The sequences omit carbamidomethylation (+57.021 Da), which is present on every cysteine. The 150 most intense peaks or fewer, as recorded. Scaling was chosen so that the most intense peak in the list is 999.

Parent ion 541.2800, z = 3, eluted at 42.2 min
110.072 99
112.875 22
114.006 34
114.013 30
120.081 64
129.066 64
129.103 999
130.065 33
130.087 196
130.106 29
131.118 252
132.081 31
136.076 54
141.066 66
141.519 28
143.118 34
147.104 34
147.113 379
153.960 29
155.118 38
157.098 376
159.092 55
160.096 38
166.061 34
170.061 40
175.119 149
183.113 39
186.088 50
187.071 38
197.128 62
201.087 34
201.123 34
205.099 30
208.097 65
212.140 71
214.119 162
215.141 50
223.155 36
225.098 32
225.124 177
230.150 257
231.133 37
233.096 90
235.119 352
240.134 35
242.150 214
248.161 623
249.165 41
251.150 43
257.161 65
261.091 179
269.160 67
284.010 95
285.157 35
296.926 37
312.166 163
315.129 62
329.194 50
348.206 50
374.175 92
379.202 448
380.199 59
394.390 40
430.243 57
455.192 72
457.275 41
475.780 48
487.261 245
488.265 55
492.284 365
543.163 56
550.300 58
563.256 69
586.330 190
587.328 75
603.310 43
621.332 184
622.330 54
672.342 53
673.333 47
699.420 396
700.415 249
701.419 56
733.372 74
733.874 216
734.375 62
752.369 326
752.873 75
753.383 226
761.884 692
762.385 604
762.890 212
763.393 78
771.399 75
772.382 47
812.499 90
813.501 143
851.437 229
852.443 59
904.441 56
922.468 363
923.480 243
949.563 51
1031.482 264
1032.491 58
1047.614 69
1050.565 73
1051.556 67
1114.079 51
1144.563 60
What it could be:
1) [Acetyl]-VDVTSRAVMEIMTK (prob. 0.99)
Modifications: acetylation on the N-terminus
Molecular formula: C68H120N18O23S2
Mass error: -2.1 ppm
Matched intensity: 35%
Protein match: Endophilin-A1 (SH3GL2, Q99962)
Location: 40-53
Organism: Homo sapiens
Order taken from the database: V1-R6
Ion assignments: 129.103 [y(1)-H2O]; 130.087 [y(1)-NH3]; 130.106 [y(1)-H2O M+1]; 147.113 [y(1)]; 230.150 [y(2)-H2O]; 231.133 [y(2)-NH3]; 248.161 [y(2)]; 249.165 [y(2) M+1]; 374.175 [internal MEI]; 379.202 [y(3)]; 492.284 [y(4)]; 621.332 [y(5)]; 622.330 [y(5) M+1]; 752.369 [y(6)]; 753.383 [b(7)-H2O]; 771.399 [b(7)]; 851.437 [y(7)]; 852.443 [y(7) M+1]; 922.468 [y(8)]

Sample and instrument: Taxon: Homo sapiens. Cleaved with trypsin. Fragment ions were generated by HCD.